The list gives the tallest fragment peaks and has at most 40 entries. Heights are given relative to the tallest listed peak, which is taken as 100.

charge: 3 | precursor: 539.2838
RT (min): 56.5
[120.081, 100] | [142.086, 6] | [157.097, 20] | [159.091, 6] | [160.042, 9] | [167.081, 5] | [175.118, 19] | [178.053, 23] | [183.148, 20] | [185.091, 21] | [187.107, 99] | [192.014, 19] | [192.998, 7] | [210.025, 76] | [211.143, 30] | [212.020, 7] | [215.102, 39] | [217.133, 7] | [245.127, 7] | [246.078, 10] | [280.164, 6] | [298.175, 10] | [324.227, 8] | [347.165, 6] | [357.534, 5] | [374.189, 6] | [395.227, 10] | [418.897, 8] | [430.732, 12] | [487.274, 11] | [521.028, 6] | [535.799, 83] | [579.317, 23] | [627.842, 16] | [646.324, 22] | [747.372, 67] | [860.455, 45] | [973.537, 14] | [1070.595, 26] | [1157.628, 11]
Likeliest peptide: DVFPSPLITGNKGDR
Confidence in the match: firm
Alternatives: -
Mods: none; Theoretical neutral mass: 1614.8366 Da; Precursor mass error: -4.3 ppm; Measured neutral mass: 1614.830 Da; Termini: one end was not made by the enzyme; Stretches of unproven order: D1-V2, G10-K12, G13-D14
Peaks accounted for:
120.08 → immonium F
187.11 → a2
535.80 → y10 2+
747.37 → y7
860.46 → y8
215.10 → b2
211.14 → int PL
1070.60 → y10
579.32 → y11 2+
646.32 → y6
185.09 → int PS
157.10 → int PS-CO
183.15 → int PL-CO
175.12 → y1
627.84 → y12 2+
973.54 → y9
430.73 → y8 2+
487.27 → y9 2+
1157.63 → y11
298.18 → int SPL
395.23 → int PSPL
418.90 → y12 3+
324.23 → int PLI
245.13 → int FP
217.13 → int FP-CO
374.19 → y7 2+
347.17 → y3
280.16 → int SPL-H2O
167.08 → int PS-H2O

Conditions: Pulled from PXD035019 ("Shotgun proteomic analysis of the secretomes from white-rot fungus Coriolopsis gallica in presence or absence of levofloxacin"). Sample from Coriolopsis gallica. Sample details: strain: CLBE55 (BRFM 3473); material: culture supernatant (secretome); medium: M7 medium with 300 µM CuSO4. Proteins were cut into peptides with trypsin. The instrument was Q Exactive HF.